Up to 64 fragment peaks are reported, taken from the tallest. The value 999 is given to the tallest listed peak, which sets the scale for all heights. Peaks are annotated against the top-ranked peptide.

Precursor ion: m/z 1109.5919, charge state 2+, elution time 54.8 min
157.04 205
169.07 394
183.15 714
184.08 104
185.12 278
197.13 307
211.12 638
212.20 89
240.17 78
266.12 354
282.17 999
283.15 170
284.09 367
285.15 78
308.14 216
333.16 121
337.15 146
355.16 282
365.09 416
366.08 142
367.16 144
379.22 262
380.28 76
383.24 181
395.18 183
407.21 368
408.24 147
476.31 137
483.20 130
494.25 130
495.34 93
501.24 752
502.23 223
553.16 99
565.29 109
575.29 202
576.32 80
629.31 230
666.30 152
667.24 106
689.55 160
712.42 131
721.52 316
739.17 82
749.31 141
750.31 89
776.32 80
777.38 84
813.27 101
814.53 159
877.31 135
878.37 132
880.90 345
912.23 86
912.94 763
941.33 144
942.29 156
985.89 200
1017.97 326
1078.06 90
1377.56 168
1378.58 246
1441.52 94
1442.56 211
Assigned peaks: 333.16 is y3 +ADK | 501.24 is y5 +PA | 629.31 is y6 +K | 776.32 is y7 +M(+15.99) | 721.52 is y13++ | 814.53 is y15++ +SV | 912.94 is y17++ +PV | 1017.97 is y19++ +PL | 185.12 is b2 +AL | 282.17 is b3 +P | 395.18 is b4 +L | 777.38 is b8 | 483.20 is y5-H2O | 157.04 is a2 | 367.16 is a4 | 502.23 is y5 isotope
Peptide candidates: {"ALPLPVSVPSHC(+57.02)ALM(+15.99)KPAADK": 0.90}
Formula: C98H164N26O28S2
Theoretical neutral mass: 2217.1650 Da
Precursor mass error: +1.9 ppm
Matched intensity: 35%
Cleavages seen: 9 of 20
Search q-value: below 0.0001
Neutral mass: 2217.169 Da

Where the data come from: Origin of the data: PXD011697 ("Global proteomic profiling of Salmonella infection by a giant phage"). The sample comes from Salmonella phage SPN3US. Experimental condition: material: cells; medium: M9CA medium with glucose. The protein sample was treated with trypsin for digestion. Mass spectrometer: Orbitrap Fusion Lumos. The fragment scans are low resolution (about ±0.5 m/z).